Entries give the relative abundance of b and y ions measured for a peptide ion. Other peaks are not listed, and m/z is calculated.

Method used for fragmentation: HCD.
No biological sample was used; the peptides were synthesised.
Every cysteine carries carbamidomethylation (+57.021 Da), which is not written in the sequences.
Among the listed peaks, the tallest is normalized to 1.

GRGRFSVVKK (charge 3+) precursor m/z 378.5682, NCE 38
147.113	1.00 y1
214.130	0.43 b2
331.180	0.73 b6++
380.714	0.32 b7++
494.296	0.24 b9++
760.421	0.32 b7

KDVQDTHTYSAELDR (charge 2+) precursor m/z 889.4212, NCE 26
175.119	0.48 y1
343.198	0.11 b3
403.230	0.22 y3
471.256	0.08 b4
586.283	0.43 b5
603.310	0.09 y5
687.331	0.11 b6
690.342	0.25 y6
718.326	0.12 y12++
767.860	1.00 y13++
824.390	0.25 b7
825.374	0.72 y14++
853.405	0.37 y7
925.437	0.11 b8
954.453	0.46 y8
1088.501	0.09 b9
1091.512	0.54 y9
1192.559	0.48 y10
1307.586	0.10 y11
1375.612	0.09 b12

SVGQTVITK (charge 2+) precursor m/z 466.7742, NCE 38
147.113	0.51 y1
187.108	0.70 b2
244.129	0.06 b3
248.160	1.00 y2
361.245	0.81 y3
460.313	0.20 y4
561.361	0.31 y5
689.419	0.04 y6
746.441	0.53 y7

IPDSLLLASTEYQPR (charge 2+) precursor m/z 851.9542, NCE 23
175.119	0.02 y1
211.144	0.04 b2
272.172	0.45 y2
326.171	0.07 b3
400.230	0.16 y3
413.203	0.18 b4
526.287	0.44 b5
563.294	0.18 y4
639.371	0.61 b6
692.336	0.14 y5
752.455	0.38 b7
793.384	0.26 y6
795.412	0.41 y14++
823.492	0.33 b8
880.416	0.84 y7
910.524	0.04 b9
951.453	1.00 y8
1011.572	0.02 b10
1064.537	0.64 y9
1140.615	0.05 b11
1177.621	0.36 y10
1290.705	0.05 y11
1303.678	0.04 b12
1377.737	0.05 y12
1431.737	0.11 b13
1492.764	0.05 y13
1589.817	0.01 y14